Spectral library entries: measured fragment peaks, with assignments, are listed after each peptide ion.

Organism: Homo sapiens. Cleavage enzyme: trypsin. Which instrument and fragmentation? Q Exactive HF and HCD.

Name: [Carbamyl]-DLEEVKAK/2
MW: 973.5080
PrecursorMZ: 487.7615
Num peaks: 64
120.08 13
129.07 4
129.10 100 y1-H2O
130.09 17 y1-NH3
131.05 18 a1
136.08 11
141.10 4
147.11 24 y1
155.12 6
158.09 7
159.04 23 b1
167.08 2
175.12 15
183.11 16
197.13 6
200.14 12 y2-H2O
201.10 2
201.12 94 y2-NH3
212.10 4
215.14 17 int. LE-CO
218.15 34 y2
226.12 8
227.10 22
228.13 5
228.17 17 int. VK
229.12 20 int. EV
240.13 2
241.08 9 int. EE-H2O
243.13 19 int. LE
244.13 7 a2
245.12 8
249.10 2
258.14 4
259.09 20 int. EE
272.12 22 b2
299.21 5 int. VKA
312.15 5
328.24 9 y3-H2O
340.15 2 int. EEV-H2O
343.20 7 y6-H2O 2+
346.24 32 y3
357.21 6 int. EVK
358.16 13 int. EEV
372.18 8 int. LEE
384.14 5
401.17 8 b3
408.74 4 y7 2+
410.24 8
428.25 14 int. EVKA
443.24 10
445.31 34 y4
469.26 8
521.27 4
539.28 12
556.35 14 y5-H2O
557.28 13
574.36 58 y5
575.37 8
667.37 2
670.38 2
685.39 24 y6-H2O
703.26 2
703.40 75 y6
816.48 12 y7
Confidence: 0.90

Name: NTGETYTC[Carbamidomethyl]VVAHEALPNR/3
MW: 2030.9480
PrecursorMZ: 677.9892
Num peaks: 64
120.08 24
129.07 26
129.10 39
130.07 20
130.09 18
133.04 17 C(cam) immonium
136.08 100 Y immonium
143.08 38
147.11 29
159.08 26 int. TG
171.08 30
175.09 15
175.12 46 y1
185.09 17
187.07 17 int. GE
188.10 52 a2
198.09 15 b2-H2O
199.07 14 b2-NH3
202.08 19
216.10 65 b2
219.12 14
221.09 14
226.12 22
237.12 40 int. TY-CO
244.17 25
249.16 17
262.09 16 int. TC[Carbamidomethyl]
265.12 17 int. TY
288.12 19 int. TGE
297.16 20
304.13 17
315.17 46
325.19 13 int. LPN
368.13 32
386.21 54 y3
488.28 15
499.30 14 y4
570.34 38 y5
590.34 20
633.32 15 y11 2+
636.31 19
683.84 32 y12 2+
689.41 15
699.38 52 y6
724.28 18
764.37 28
813.46 33
815.90 14 y14 2+
816.40 18 y14 2+ isotope
817.48 23
836.44 69 y7
855.32 14
877.46 29
888.51 47
907.47 86 y8
908.94 18 y16 2+
976.51 43
987.58 21
1006.54 75 y9
1040.53 32
1041.52 14
1105.61 29 y10
1265.65 30 y11
1366.67 21
Confidence: 0.99

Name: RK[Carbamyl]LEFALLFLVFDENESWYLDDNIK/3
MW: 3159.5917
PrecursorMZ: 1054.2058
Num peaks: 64
120.08 100 F immonium
129.10 12 y1-H2O
138.05 22
159.09 10 W immonium
168.06 9
185.13 7 int. AL
185.17 9
200.11 48
204.09 11
219.11 12 int. FA
233.17 25 int. LF-CO
244.09 20 int. EN
245.08 7 int. DE
261.16 45 int. LF
263.10 10 int. FD
287.18 7
302.69 12
345.11 10 int. DDN
374.24 56 y3
437.27 11
451.26 10 b7 2+
458.19 20 int. LDDN
485.30 8
489.27 50 y4
493.81 26
506.19 7 int. FDEN
507.81 20 b8 2+
510.80 23
524.80 32
564.35 8
567.35 12
570.33 22 b4
581.34 13 b9 2+
587.26 8 y5-NH3
604.29 63 y5
717.38 85 y6
788.44 9 b6
830.49 7
880.44 89 y7
881.44 32
884.50 12 b7-NH3
901.53 40 b7
986.61 10 a8
997.58 24 b8-NH3
1014.61 57 b8
1048.58 36
1066.52 52 y8
1133.68 11 a9
1144.65 10 b9-NH3
1153.56 66 y9
1161.68 50 b9
1257.72 22 b10-NH3
1264.58 9 y10-H2O
1274.77 42 b10
1282.59 32 y10
1330.83 10
1345.82 8
1356.79 10 b11-NH3
1373.83 24 b11
1396.62 25 y11
1525.69 22 y12
1640.70 36 y13
1741.90 10
1787.75 27 y14
Confidence: 0.85